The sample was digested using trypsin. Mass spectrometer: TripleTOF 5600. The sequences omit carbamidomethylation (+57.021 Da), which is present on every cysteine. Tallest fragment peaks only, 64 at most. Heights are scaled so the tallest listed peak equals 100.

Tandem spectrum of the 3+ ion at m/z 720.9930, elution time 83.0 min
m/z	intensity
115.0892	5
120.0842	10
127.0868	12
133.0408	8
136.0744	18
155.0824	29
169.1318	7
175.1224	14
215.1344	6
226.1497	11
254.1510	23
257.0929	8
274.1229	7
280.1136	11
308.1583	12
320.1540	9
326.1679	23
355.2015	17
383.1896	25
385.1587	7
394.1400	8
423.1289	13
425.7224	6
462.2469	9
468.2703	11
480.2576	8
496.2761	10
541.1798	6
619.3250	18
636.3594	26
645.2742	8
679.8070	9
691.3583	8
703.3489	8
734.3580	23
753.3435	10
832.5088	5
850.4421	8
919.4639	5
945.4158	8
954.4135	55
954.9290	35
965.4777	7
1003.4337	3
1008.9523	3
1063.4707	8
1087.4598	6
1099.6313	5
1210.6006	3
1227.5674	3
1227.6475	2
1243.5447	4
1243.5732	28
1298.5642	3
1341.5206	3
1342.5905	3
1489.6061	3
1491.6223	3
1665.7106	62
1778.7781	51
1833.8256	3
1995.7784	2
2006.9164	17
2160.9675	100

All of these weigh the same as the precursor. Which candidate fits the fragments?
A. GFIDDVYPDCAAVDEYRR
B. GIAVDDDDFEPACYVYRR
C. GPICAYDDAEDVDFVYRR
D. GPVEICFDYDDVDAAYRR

GPVEICFDYDDVDAAYRR (D). Count the b and y ions that match: 1 for A, 1 for B, 3 for C and 16 for D.

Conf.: near certain
Peak labels:
175.1224: y1
636.3594: y5
850.4421: y7
425.7224: y7^2
965.4777: y8
1243.5732: y10
679.8070: y11^2
753.3435: y12^2
1665.7106: y13
1778.7781: y14
954.4135: y15^2
2006.9164: y16
155.0824: b2
254.1510: b3
383.1896: b4
496.2761: b5
619.3250: y5-17
734.3580: y6-17
945.4158: y15-18^2
1063.4707: b9-18
127.0868: a2
355.2015: a4
2160.9675: prec
274.1229: internal IC
462.2469: internal AAYR
136.0744: Imm-Y